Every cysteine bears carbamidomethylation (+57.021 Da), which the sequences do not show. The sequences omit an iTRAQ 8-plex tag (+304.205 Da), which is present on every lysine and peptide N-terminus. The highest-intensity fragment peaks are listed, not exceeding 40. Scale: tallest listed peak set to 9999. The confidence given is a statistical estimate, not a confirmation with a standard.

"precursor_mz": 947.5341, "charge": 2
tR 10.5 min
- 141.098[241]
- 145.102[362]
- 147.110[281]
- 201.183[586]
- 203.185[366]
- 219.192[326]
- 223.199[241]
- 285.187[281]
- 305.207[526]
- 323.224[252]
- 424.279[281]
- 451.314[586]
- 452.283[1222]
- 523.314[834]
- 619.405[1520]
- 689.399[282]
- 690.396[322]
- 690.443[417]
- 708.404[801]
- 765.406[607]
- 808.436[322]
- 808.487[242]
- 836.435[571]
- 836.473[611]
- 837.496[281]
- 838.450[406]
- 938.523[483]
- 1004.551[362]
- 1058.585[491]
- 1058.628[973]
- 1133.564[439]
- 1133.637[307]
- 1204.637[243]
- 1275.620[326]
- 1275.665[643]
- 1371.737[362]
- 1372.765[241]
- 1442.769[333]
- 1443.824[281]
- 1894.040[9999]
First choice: FAGQGAPAEAAPAK, probability 99%
PTMs: only the fixed ones
Chemical formula: C71[13C]14H136N22[15N]2O24
Mass error: -1.8 ppm
Bonds covered: 9 of 13
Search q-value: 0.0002
Organism: Arachis hypogaea
Observed mass: 1893.054 Da
Order taken from the database: G3-Q4, P7-A8, E9-A10, P12-A13
Identified fragments: 424.279: a(1), 451.314: y(1), 452.283: b(1), 523.314: b(2), 619.405: y(3), 690.396: b(4)-18, 690.443: y(4), 708.404: b(4), 765.406: b(5), 836.473: b(6), 938.523: precursor-18^2, 1004.551: b(8), 1058.628: y(8), 1204.637: b(10), 1275.665: b(11), 1371.737: y(12), 1442.769: y(13)

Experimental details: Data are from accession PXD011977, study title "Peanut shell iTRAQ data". Sample organism: Arachis hypogaea. Peptides were produced with trypsin as the protease. Spectrometer: TripleTOF 5600.